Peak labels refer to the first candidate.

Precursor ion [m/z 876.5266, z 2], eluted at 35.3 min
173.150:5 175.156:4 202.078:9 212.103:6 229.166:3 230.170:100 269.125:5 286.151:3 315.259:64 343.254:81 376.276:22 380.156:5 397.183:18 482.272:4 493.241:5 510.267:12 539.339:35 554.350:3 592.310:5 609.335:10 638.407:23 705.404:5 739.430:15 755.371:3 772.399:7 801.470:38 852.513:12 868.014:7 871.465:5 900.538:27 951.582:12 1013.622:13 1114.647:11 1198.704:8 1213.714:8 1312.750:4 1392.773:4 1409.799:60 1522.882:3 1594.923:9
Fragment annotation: 376.276 (y1 +K(tmt)) | 539.339 (y2 +Y) | 638.407 (y3 +V) | 801.470 (y4 +Y) | 900.538 (y5 +V) | 1013.622 (y6 +I) | 1198.704 (y8 +GQ) | 1312.750 (y9 +N) | 1409.799 (y10 +P) | 705.404 (y10^2) | 343.254 (b1 +(tmt)-I) | 554.350 (b3 +PN) | 739.430 (b5 +GQ) | 852.513 (b6 +I) | 951.582 (b7 +V) | 1114.647 (b8 +Y) | 1213.714 (b9 +V) | 1392.773 (y10-17) | 315.259 (a1) | 868.014 (p-17^2) | 212.103 (PN internal) | 269.125 (PNG internal) | 397.183 (PNGQ internal) | 510.267 (PNGQI internal) | 609.335 (PNGQIV internal) | 230.170 (whole tag)
Ranked matches:
#1 (tmt)-IPNGQIVYVYK(tmt)	99%
Formula: C78[13C]8H136N16[15N]2O20; Share of listed intensity explained: 89%; Cleavages seen: 9 of 10; Neutral mass: 1751.039 Da; Residues whose order the peaks leave open: G4-Q5

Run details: The sample was taken from Chryseobacterium sp. P567. Sample details: strain: WX1; material: cells; time: 24 h; medium: doxycycline degradation medium. The enzyme used for digestion was trypsin. Fragment spectra were generated by HCD and measured on Orbitrap Exploris 480.